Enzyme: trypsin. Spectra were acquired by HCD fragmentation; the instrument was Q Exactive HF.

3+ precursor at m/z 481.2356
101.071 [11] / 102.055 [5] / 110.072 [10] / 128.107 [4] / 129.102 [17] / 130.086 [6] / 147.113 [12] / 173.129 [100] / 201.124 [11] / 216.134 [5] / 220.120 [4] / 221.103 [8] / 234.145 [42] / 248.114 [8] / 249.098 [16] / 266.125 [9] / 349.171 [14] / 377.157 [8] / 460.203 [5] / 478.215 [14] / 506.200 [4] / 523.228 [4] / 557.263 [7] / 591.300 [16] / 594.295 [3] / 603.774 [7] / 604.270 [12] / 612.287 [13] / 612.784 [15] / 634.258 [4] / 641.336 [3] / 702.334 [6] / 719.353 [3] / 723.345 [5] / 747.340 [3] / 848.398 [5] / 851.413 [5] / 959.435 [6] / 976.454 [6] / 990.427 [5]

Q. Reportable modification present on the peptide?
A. No, there is none to report.

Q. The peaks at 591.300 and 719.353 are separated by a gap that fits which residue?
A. gap=128.053; residue=glutamine (Q); residue mass=128.059

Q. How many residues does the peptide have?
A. The peptide is 12 residues long.

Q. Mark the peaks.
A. imm(Q) at 101.071, imm(E) at 102.055, imm(H) at 110.072, y1-H2O at 129.102, y1-NH3 at 130.086, y1 at 147.113, a2 at 173.129, b2 at 201.124, y2-H2O at 216.134, y2 at 234.145, int(QH) at 266.125, y3 at 349.171, y4-H2O at 460.203, y4 at 478.215, int(QHQE) at 523.228, y9++ at 557.263, y5 at 591.300, b5 at 594.295, y10-H2O++ at 612.287, y10-NH3++ at 612.784, y6-NH3 at 702.334, y6 at 719.353, b6 at 723.345, y7 at 848.398, y8-NH3 at 959.435, y8 at 976.454

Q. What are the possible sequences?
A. SLQHQEQLEDSK, probability 99%